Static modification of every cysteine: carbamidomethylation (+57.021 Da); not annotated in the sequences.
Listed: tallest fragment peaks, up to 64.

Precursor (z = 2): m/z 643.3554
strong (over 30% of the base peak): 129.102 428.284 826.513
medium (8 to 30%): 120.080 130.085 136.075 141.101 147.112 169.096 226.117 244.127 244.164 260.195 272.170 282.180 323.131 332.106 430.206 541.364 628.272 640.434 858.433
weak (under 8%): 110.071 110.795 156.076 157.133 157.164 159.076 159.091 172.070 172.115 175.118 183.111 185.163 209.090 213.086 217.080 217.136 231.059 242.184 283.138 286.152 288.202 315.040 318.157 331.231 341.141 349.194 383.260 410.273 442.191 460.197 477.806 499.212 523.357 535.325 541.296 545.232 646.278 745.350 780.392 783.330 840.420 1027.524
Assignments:
147.112,y1
260.195,y2
331.231,y3
428.284,y4
541.364,y5
640.434,y6
826.513,y7
477.806,y8++
535.325,y9++
217.080,b2
332.106,b3
460.197,b4
646.278,b5
745.350,b6
858.433,b7
129.102,y1-H2O
130.085,y1-NH3
242.184,y2-H2O
410.273,y4-H2O
442.191,b4-H2O
628.272,b5-H2O
840.420,b7-H2O
141.101,internal-PA-CO
169.096,internal-PA
231.059,internal-N(deam)D
244.127,internal-DK
282.180,internal-IPA
286.152,internal-WV
430.206,internal-DKW
545.232,internal-N(deam)DKW
159.091,W immonium
Leading candidate: TN(deam)DKWVIPALK (high, 99%)
Modifications: deamidation on N2 | Chemical formula: C60H96N14O17 | Residues the ladder does not order: T1-N2

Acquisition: Source species: Homo sapiens. Proteolysis: trypsin. Fragmentation technique: HCD.